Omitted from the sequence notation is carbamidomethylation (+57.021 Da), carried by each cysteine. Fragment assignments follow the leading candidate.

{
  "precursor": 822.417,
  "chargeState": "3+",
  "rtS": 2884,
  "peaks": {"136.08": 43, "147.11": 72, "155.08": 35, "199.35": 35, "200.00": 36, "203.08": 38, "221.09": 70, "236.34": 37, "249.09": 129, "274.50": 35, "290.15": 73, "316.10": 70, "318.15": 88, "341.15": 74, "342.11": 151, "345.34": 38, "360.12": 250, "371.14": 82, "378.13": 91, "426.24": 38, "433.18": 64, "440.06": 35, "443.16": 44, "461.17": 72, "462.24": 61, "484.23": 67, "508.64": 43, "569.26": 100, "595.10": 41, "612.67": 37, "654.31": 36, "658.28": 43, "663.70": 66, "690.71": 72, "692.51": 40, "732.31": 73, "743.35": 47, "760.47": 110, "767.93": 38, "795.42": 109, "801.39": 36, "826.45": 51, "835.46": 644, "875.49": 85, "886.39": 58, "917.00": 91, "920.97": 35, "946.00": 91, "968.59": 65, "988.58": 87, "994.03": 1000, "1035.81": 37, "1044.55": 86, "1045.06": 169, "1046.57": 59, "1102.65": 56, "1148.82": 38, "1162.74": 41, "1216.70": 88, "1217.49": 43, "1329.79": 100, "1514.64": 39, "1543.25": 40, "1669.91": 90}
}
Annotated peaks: y1 +K = 147.11 | y7 = 760.47 | y8 +D = 875.49 | y9 +I = 988.58 | y11 +DI = 1216.70 | y12 +L = 1329.79 | y15 +PQD = 1669.91 | y15++ = 835.46 | y16++ +Y = 917.00 | y18++ +PG = 994.03 | y19++ +T = 1044.55 | b3 +ETM(+15.99) = 378.13 | y15-H2O++ = 826.45 | b3-H2O = 360.12 | b4-H2O = 461.17 | b6-CH4SO = 569.26 | internal PG = 155.08 | internal TM(+15.99)-CO = 221.09 | internal TM(+15.99) = 249.09 | internal PGY = 318.15 | internal PQD = 341.15 | internal PGYPQD = 658.28 | Imm-Y = 136.08 | y19++ 13C = 1045.06
First choice: ETM(+15.99)TPGYPQDLDIIDGRILSSK [90%]
Theoretical neutral mass: 2464.2156 Da
Intensity explained: 63%
Bond coverage: 10 of 21
From protein: Tensin-3 (TNS3, Q68CZ2)
Position in protein: 817-838
Organism: Homo sapiens
Precursor neutral mass: 2464.229 Da
Order not fixed by the main ion series: E1-M3, P5-G6, P8-D10, D12-I13, G16-S21

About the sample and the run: The sample is from Homo sapiens. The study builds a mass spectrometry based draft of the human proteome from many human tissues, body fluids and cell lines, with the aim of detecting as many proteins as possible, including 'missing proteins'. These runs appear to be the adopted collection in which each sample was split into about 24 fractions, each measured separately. Proteins were digested with trypsin. Which fragmentation method? HCD.